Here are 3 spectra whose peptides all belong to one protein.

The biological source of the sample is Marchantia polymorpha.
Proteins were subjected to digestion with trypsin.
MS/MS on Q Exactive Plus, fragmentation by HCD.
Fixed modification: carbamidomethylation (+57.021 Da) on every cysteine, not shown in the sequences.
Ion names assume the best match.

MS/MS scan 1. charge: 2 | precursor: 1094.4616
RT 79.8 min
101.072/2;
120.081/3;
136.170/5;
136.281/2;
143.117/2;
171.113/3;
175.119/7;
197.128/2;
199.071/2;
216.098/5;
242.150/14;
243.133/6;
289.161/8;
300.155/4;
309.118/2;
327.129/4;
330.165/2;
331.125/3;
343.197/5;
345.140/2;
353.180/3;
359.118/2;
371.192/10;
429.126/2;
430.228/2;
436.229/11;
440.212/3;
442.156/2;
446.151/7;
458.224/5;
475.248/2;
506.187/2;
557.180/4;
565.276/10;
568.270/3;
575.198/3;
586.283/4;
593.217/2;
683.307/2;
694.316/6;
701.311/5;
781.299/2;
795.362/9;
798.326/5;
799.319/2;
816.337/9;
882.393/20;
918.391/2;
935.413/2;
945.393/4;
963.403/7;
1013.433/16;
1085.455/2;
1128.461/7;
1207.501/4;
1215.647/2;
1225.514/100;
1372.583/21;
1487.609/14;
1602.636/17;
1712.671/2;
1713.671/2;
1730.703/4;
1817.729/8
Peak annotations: [(175.119, "y1"), (289.161, "y2"), (436.229, "y3"), (565.276, "y4"), (694.316, "y5"), (795.362, "y6"), (882.393, "y7"), (1013.433, "y8"), (1128.461, "y9"), (1225.514, "y10"), (1372.583, "y11"), (1487.609, "y12"), (1602.636, "y13"), (1730.703, "y14"), (1817.729, "y15"), (242.150, "b3"), (371.192, "b4"), (458.224, "b5"), (586.283, "b6"), (701.311, "b7"), (816.337, "b8"), (963.403, "b9"), (1207.501, "y10-H2O"), (1712.671, "y14-H2O"), (1713.671, "y14-NH3"), (353.180, "b4-H2O"), (440.212, "b5-H2O"), (568.270, "b6-H2O"), (798.326, "b8-H2O"), (945.393, "b9-H2O"), (101.072, "a2"), (343.197, "a4"), (430.228, "a5"), (935.413, "a9"), (1085.455, "prec-H2O++"), (143.117, "int(GL-CO)"), (171.113, "int(GL)"), (216.098, "int(SQ)"), (243.133, "int(LE)"), (300.155, "int(GLE)"), (327.129, "int(ESQ-H2O)"), (330.165, "int(LES)"), (331.125, "int(SQD)"), (345.140, "int(ESQ)"), (359.118, "int(QDD)"), (446.151, "int(SQDD)"), (506.187, "int(QDDF)"), (120.081, "imm F")]
Shortlist:
* AGLESQDDFPDMSTEEFNR [firm, 99%]

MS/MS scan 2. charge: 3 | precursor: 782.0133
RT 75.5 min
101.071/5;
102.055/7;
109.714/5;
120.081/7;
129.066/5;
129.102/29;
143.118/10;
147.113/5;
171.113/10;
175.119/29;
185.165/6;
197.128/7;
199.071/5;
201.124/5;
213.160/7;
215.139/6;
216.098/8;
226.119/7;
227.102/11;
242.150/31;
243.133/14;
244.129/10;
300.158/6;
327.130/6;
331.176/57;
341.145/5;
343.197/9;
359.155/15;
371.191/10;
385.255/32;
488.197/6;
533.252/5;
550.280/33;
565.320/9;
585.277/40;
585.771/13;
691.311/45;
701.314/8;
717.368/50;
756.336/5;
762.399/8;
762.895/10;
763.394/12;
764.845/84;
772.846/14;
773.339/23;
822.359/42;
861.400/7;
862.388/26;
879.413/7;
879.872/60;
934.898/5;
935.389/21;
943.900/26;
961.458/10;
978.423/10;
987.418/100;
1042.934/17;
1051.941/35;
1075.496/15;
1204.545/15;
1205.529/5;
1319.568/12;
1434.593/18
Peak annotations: [(175.119, "y1"), (585.277, "y9++"), (691.311, "y11++"), (764.845, "y12++"), (822.359, "y13++"), (879.872, "y14++"), (943.900, "y15++"), (987.418, "y16++"), (1051.941, "y17++"), (129.066, "b2"), (242.150, "b3"), (371.191, "b4"), (701.314, "b7"), (756.336, "y12-NH3++"), (934.898, "y15-H2O++"), (935.389, "y15-NH3++"), (1042.934, "y17-H2O++"), (101.071, "a2"), (343.197, "a4"), (143.118, "int(GL-CO)"), (171.113, "int(GL)"), (215.139, "int(LE-CO)"), (216.098, "int(SQ)"), (243.133, "int(LE)"), (102.055, "imm E"), (120.081, "imm F")]
Shortlist:
* AGLESQDDFPDMSTEEFNRR [firm, 99%]

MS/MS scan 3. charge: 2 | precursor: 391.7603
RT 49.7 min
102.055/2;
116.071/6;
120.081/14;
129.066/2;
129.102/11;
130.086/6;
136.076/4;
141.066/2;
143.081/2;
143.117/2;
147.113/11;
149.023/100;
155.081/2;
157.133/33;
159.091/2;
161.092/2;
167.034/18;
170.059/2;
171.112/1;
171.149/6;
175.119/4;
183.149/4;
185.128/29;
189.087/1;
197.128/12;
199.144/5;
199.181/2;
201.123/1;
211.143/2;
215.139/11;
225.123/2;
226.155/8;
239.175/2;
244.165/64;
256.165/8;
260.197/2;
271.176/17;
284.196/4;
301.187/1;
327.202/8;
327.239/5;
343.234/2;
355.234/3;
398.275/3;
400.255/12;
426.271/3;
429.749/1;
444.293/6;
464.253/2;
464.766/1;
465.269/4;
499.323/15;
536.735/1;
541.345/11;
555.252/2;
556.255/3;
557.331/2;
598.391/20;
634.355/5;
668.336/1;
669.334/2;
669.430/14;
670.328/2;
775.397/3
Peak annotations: [(147.113, "y1"), (244.165, "y2"), (343.234, "y3"), (400.255, "y4"), (499.323, "y5"), (598.391, "y6"), (669.430, "y7"), (185.128, "b2"), (284.196, "b3"), (129.102, "y1-H2O"), (130.086, "y1-NH3"), (226.155, "y2-H2O"), (157.133, "a2"), (256.165, "int(VVG)"), (327.202, "int(AVVG)"), (355.234, "int(VVGV)")]
Shortlist:
* LAVVGVPK [firm, 99%]

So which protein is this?
ATP-dependent 6-phosphofructokinase (PFK, A0A176VE92).

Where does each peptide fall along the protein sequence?
AGLESQDDFPDMSTEEFNR (77-95), AGLESQDDFPDMSTEEFNRR (77-96), LAVVGVPK (312-319).

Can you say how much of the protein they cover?
The peptides cover 28 of the 554 residues, i.e. 5%.